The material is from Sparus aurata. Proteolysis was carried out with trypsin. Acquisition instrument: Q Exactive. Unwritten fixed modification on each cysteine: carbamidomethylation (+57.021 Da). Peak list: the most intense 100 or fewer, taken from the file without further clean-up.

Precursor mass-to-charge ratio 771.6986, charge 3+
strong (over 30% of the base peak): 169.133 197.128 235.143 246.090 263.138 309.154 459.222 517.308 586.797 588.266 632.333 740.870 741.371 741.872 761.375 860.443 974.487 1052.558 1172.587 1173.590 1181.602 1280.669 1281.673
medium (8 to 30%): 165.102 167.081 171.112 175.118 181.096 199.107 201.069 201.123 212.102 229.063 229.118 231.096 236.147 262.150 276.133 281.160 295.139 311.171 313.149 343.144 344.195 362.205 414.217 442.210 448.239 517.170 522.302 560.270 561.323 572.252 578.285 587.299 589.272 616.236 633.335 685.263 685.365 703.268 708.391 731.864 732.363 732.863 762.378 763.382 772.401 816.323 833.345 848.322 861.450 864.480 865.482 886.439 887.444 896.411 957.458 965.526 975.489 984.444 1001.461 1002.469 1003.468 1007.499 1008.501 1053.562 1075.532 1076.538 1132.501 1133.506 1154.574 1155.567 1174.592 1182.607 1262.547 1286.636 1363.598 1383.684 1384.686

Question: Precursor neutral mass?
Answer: Neutral mass = 3 × (m/z − 1.00728) = 2312.074 Da.

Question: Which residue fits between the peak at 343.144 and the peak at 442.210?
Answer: Taking the difference yields 99.066, in agreement with valine (V), residue mass 99.068.

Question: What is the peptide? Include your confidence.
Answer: MNPVFDEPPNPTNVEDTLQR [0.99]

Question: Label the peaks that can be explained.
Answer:
- 169.133: int PV-CO
- 171.112: int PT-CO
- 175.118: y1
- 181.096: int PT-H2O
- 197.128: int PV
- 199.107: int PT
- 201.123: int VE-CO
- 212.102: int NP
- 229.063: b2-NH3
- 229.118: int VE
- 246.090: b2
- 295.139: int NPT-H2O
- 309.154: int PPN
- 311.171: int NPV
- 313.149: int NPT
- 343.144: b3
- 344.195: int PVF
- 414.217: a4
- 442.210: b4
- 459.222: int PVFD
- 517.308: y4
- 572.252: b5-NH3
- 578.285: y10-NH3²⁺
- 586.797: y10²⁺
- 587.299: y10²⁺+i
- 588.266: int PVFDE
- 589.272: int PVFDE+i
- 632.333: y5
- 633.335: y5+i
- 731.864: y13-H2O²⁺
- 732.363: y13-NH3²⁺
- 732.863: y13-NH3²⁺+i
- 740.870: y13²⁺
- 741.371: y13²⁺+i
- 741.872: y13²⁺+2i
- 761.375: y6
- 762.378: y6+i
- 763.382: y6+2i
- 816.323: b7-NH3
- 833.345: b7
- 860.443: y7
- 861.450: y7+i
- 957.458: y8-NH3
- 974.487: y8
- 975.489: y8+i
- 1075.532: y9
- 1076.538: y9+i
- 1154.574: y10-H2O
- 1155.567: y10-NH3
- 1172.587: y10
- 1173.590: y10+i
- 1174.592: y10+2i
- 1286.636: y11
- 1383.684: y12
- 1384.686: y12+i
Another precursor seems to contribute: YVVESTGVFLSVDK/2 at m/z 771.91, with b2 263.138, b3 362.205, y4 448.239, y5 561.323, y6 708.391, y8 864.480, y9 965.526, y10 1052.558, y11 1181.602, b11 1182.607, y12 1280.669, b12 1281.673